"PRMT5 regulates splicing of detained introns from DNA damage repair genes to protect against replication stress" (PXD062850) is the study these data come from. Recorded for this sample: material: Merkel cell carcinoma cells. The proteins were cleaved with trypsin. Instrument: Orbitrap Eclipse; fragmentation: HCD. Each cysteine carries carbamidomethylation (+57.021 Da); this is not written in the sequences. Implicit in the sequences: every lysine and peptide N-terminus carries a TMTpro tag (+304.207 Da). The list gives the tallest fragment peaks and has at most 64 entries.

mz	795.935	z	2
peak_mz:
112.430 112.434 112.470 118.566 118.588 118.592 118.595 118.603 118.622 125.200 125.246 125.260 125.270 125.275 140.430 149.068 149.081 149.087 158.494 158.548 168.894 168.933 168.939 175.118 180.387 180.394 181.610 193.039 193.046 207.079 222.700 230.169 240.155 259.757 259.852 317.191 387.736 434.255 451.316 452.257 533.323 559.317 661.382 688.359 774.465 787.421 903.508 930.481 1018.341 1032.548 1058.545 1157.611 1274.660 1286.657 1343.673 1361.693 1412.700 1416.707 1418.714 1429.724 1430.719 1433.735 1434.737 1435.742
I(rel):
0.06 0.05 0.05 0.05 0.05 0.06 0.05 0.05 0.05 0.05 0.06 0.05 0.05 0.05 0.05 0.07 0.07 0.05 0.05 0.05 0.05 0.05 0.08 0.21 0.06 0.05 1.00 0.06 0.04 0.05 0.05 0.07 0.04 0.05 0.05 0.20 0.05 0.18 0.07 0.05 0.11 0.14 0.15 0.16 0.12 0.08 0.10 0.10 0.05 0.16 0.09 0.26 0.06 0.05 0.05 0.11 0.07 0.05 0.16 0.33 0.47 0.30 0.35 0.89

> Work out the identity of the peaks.
ion	m/z
y1	175.12
y3	317.19
b1	434.26
b2	533.32
y5	559.32
b3	661.38
y6	688.36
b4	774.47
prec-NH3^2	787.42
b5	903.51
y8	930.48
b6	1032.55
y9	1058.55
y10	1157.61

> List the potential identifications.
EVQLEELEAAR (confidence 99%)

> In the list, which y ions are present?
y1, y3, y5, y6, y8, y9 and y10.